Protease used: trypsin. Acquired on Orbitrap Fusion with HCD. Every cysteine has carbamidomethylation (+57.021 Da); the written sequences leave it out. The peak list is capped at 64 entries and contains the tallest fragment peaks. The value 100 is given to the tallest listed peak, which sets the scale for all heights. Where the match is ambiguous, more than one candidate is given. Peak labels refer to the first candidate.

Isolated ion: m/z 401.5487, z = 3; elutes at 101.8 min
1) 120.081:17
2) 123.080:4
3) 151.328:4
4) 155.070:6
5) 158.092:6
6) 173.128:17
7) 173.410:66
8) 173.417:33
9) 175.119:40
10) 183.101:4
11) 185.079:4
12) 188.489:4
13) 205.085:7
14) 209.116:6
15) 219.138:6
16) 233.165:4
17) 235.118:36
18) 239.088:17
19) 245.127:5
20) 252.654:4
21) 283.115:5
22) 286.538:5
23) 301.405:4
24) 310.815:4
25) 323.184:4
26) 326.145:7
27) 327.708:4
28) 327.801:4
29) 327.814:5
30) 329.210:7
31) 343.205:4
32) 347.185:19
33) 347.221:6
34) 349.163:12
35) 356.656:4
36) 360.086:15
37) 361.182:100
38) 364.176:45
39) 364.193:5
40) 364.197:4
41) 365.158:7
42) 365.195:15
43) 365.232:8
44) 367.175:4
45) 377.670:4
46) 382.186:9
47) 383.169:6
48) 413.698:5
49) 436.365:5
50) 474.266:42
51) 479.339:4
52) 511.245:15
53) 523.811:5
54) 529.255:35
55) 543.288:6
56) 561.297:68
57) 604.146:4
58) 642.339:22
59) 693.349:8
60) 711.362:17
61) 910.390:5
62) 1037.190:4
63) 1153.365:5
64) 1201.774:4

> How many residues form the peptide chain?
The peptide has 10 residues.

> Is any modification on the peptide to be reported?
No, none to report.

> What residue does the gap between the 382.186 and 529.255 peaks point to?
With a residue mass of 147.068, phenylalanine (F) matches the gap of 147.069.

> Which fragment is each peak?
175.12 [y1+], 361.18 [y3+], 474.27 [y4+], 561.30 [y5+], 235.12 [b2+], 382.19 [b3+], 529.26 [b4+], 642.34 [b5+], 158.09 [y1-NH3+], 543.29 [y5-H2O+], 364.18 [b3-H2O+], 511.25 [b4-H2O+], 711.36 [b6-H2O+], 245.13 [internal PF], 120.08 [imm(F)]

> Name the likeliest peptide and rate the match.
HPFFLSLGER
ID confidence: secure, 99%

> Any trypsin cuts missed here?
There are none.

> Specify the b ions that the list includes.
b2, b3, b4 and b5.